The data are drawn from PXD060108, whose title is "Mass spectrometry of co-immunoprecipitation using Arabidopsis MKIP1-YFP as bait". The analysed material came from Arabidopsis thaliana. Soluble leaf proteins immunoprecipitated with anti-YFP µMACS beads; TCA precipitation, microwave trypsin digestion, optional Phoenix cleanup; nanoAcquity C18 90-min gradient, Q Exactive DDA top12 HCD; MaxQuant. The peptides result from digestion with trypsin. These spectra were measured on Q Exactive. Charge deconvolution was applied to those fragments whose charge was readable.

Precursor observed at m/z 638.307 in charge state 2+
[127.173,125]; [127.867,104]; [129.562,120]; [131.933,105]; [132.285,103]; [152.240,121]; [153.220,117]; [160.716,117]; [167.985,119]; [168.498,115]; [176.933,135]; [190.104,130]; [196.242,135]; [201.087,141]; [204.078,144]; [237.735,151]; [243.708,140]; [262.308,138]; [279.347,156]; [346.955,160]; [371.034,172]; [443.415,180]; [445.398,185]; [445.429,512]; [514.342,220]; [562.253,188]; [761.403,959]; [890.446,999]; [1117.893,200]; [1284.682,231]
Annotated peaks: 761.40 is y7, 890.45 is y8 +E, 201.09 is b2 +AE
Sequence: AENAEGEVESLK (confidence 90%)
PTMs: none
Calculated mass: 1274.5990 Da
Intensity explained: 33%
Bonds covered: 3 of 11
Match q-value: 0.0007
Measured neutral mass: 1274.599 Da
Order not shown by the fragments: A1-E2, N3-A4, G6-K12